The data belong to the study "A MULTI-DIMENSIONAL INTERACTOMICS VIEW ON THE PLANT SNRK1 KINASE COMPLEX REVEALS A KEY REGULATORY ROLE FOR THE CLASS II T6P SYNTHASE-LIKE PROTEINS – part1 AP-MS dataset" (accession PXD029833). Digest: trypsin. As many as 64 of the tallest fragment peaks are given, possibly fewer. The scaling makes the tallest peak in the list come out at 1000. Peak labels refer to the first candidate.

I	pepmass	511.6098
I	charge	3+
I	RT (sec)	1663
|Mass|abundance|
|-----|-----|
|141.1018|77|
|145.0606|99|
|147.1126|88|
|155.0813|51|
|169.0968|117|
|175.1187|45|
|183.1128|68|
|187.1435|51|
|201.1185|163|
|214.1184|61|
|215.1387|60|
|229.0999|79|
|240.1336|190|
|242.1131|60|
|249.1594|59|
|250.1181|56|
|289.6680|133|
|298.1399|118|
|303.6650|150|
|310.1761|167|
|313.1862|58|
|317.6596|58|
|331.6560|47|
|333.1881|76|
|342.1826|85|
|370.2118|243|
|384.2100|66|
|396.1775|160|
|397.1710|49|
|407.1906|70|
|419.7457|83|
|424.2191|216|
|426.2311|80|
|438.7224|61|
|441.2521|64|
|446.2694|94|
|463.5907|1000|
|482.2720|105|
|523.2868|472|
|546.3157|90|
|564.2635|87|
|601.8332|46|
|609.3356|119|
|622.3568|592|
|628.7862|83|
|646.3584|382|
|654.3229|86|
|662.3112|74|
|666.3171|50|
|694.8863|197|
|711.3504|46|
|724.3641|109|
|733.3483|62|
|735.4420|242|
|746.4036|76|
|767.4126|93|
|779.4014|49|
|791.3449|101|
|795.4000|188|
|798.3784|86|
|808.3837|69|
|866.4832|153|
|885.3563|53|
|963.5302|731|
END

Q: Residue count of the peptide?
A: 14 amino acid residues.

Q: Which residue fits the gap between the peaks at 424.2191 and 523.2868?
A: The gap comes to 99.0677. The residue that fits is valine (V), residue mass 99.0684.

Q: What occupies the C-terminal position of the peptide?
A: Lysine, symbol K.

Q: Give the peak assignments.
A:
| m/z | ion |
|---|---|
| 147.1126 | y1 +K |
| 310.1761 | y2 +Y |
| 424.2191 | y3 +N |
| 523.2868 | y4 +V |
| 622.3568 | y5 +V |
| 735.4420 | y6 +I |
| 866.4832 | y7 +M |
| 963.5302 | y8 +P |
| 482.2720 | y8^2+ |
| 546.3157 | y9^2+ +K |
| 646.3584 | y11^2+ +AE |
| 694.8863 | y12^2+ +P |
| 463.5907 | y12^3+ |
| 145.0606 | b2 +SG |
| 242.1131 | b3 +P |
| 798.3784 | b8 |
| 407.1906 | y3-17 |
| 601.8332 | y10-18^2+ |
| 214.1184 | a3 |
| 141.1018 | internal-PA-28 |
| 155.0813 | internal-GP |
| 169.0968 | internal-PA |
| 229.0999 | internal-PM |
| 298.1399 | internal-PAE |
| 313.1862 | internal-VVN |
| 342.1826 | internal-PMI |
| 441.2521 | internal-PMIV |

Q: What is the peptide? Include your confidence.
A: SGPAEKPMIVVNYK
Confidence: secure